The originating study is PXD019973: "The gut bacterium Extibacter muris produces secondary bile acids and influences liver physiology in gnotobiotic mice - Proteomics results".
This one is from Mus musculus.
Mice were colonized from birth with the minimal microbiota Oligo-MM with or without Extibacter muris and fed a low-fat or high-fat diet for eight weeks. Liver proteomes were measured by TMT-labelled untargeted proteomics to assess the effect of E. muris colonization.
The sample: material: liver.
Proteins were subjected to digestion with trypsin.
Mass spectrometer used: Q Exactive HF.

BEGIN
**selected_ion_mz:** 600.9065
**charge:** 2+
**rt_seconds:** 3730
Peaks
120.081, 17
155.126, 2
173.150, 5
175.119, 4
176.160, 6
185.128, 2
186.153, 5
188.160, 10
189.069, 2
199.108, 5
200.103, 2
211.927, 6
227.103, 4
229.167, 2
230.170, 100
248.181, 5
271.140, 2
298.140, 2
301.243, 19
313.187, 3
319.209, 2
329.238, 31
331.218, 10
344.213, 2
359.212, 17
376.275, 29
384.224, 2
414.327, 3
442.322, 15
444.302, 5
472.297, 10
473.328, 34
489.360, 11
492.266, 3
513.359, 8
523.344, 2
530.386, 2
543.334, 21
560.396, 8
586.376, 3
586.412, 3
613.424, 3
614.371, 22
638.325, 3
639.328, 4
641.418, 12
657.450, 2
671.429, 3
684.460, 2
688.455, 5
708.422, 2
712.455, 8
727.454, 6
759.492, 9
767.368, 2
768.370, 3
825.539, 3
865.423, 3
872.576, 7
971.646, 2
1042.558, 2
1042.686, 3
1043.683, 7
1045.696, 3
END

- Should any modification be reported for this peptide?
  Yes, modified as follows: a TMT 6/10/11-plex tag on the N-terminus and a TMT 6/10/11-plex tag on K7.

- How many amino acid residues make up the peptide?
  7 residues.

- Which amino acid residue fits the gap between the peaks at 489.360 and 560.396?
  A residue mass of 71.037, that of alanine (A), matches the observed gap of 71.036.

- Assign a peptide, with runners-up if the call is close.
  {"[TMT6plex]-VIAQALK[TMT6plex]": "firm, 99%"}

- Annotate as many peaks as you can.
  intact tag = 230.170, b1 = 329.238, y1 = 376.275, a1 = 301.243, b2 = 442.322, b4 = 641.418, y2 = 489.360, y5 = 759.492, b5 = 712.455, b3 = 513.359, y3 = 560.396, y6 = 872.576, y4 = 688.455, b6 = 825.539, a4 = 613.424, a2 = 414.327, int. IAQ = 313.187, y4-NH3 = 671.429, a5 = 684.460, int. IAQA = 384.224, int. AQA = 271.140
Probable co-eluting peptide: [TMT6plex]-ELAALPK[TMT6plex] (2+, m/z 600.39): b2 = 472.297, y2 = 473.328, b3 = 543.334, y3 = 586.412, b4 = 614.371, y4 = 657.450, b5 = 727.454